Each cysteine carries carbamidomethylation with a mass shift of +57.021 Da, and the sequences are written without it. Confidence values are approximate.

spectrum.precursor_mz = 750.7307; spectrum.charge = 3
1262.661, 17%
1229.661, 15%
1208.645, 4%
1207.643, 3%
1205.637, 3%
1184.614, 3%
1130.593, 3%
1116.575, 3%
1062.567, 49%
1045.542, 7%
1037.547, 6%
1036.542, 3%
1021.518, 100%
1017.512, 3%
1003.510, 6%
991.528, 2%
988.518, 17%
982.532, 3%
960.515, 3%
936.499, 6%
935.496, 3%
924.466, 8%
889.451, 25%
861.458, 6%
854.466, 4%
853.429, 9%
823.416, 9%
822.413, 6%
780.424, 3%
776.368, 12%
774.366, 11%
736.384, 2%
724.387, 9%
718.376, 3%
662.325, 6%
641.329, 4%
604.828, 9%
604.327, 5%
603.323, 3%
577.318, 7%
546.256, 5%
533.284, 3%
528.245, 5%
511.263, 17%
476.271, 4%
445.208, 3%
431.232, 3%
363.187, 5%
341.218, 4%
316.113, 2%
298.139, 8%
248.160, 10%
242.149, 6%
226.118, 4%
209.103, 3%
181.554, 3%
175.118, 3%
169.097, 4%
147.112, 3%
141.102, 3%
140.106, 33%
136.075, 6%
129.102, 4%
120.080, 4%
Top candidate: AHGPGLEGGLVGK(+56.03)PAEFTIDTK
Est. probability: 0.90
Elemental formula: C101H160N26O32
Bonds covered: 16 of 21
From protein: Filamin-B (FLNB, O75369)
Order not shown by the fragments: A1-H2, G3-L6
Annotated peaks: 147.11: y1, 248.16: y2, 363.19: y3, 476.27: y4, 577.32: y5, 724.39: y6, 853.43: y7, 924.47: y8, 1021.52: y9, 511.26: y9(2+), 1205.64: y10, 603.32: y10(2+), 1262.66: y11, 209.10: b2, 533.28: b6, 662.33: b7, 776.37: b9, 889.45: b10, 988.52: b11, 1045.54: b12, 1229.66: b13, 129.10: y1-18, 1003.51: y9-18, 935.50: b19-18(2+), 861.46: a10, 141.10: int PA-28, 169.10: int PA, 242.15: int GK(+56.03), 298.14: int PAE, 341.22: int VGK(+56.03), 445.21: int PAEF, 546.26: int PAEFT, 120.08: F immonium

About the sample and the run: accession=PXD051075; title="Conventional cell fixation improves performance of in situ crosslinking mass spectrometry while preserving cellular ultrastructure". Species listed for the study: Escherichia coli and Homo sapiens. Conditions of this sample: strain: A549; material: cells; treatment: 4% formaldehyde fixation; dose: 1 mM labeling reagent; time: 30 min labeling; medium: Ham's F-12K with 10% FBS. Proteins were digested with trypsin. Instrument: Orbitrap Eclipse (fragmentation by HCD).